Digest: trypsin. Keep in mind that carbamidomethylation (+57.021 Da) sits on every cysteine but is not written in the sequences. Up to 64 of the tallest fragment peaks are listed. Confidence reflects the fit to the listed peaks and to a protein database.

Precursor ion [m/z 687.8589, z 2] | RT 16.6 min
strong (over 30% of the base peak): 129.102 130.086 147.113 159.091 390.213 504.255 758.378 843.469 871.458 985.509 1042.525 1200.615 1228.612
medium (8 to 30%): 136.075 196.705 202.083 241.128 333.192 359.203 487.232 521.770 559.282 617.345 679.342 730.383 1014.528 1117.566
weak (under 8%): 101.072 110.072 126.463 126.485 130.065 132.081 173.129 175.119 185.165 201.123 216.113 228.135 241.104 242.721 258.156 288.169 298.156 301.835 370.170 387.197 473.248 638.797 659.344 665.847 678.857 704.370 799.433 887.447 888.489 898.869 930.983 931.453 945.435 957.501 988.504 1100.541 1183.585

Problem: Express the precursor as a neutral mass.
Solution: The m/z less the proton mass (1.00728), all multiplied by 2, is 1373.703 Da.

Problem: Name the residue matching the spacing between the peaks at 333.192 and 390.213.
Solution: The gap is 57.021, which matches glycine (G), residue mass 57.021.

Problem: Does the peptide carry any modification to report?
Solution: No reportable modification.

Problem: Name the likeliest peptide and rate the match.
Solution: TRETAQAINGWK
Confidence: 0.99
Not ruled out: none

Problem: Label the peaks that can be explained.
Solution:
147.113	y1
333.192	y2
390.213	y3
504.255	y4
617.345	y5
1117.566	y10
258.156	b2
387.197	b3
559.282	b5
758.378	b7
871.458	b8
985.509	b9
1042.525	b10
521.770	b10^2
1228.612	b11
129.102	y1-H2O
130.086	y1-NH3
487.232	y4-NH3
1100.541	y10-NH3
241.128	b2-NH3
370.170	b3-NH3
359.203	a3
730.383	a7
843.469	a8
1014.528	a10
1200.615	a11
678.857	p-H2O^2
679.342	p-NH3^2
228.135	internal IN
101.072	Imm-Q
159.091	Imm-W

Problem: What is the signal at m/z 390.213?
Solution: The identity of the m/z 390.213 peak is y3: the last 3 residues (GWK), charge 1+.